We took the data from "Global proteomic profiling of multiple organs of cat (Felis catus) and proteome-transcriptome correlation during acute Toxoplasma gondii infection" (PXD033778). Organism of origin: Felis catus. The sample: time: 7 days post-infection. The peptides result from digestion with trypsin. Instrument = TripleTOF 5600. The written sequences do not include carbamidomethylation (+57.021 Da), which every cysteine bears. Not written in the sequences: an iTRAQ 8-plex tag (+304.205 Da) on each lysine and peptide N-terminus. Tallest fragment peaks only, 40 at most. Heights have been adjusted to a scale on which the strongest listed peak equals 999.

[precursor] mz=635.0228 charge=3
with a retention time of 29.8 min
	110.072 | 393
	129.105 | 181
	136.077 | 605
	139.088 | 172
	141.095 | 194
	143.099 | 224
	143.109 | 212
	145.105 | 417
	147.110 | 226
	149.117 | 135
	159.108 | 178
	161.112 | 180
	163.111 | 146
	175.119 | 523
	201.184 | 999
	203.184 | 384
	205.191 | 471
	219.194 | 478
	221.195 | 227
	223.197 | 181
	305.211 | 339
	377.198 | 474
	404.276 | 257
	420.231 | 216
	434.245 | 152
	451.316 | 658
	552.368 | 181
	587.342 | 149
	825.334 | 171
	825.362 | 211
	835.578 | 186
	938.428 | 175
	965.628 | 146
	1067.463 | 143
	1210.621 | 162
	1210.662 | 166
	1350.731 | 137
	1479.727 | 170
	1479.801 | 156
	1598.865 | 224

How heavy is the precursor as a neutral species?
Take the m/z, subtract 1.00728, multiply what remains by 3, and you get 1902.047 Da.

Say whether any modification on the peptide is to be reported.
No modification to report.

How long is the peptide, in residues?
A total of 11 residues.

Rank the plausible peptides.
VKEIFGEDAMR
Conf.: near certain, 99%
Next best: nothing close

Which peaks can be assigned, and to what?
[(175.119, "y1+"), (305.211, "intact tag"), (377.198, "y3+"), (404.276, "b1+"), (825.362, "y7+"), (938.428, "y8+"), (965.628, "b3+"), (1067.463, "y9+")]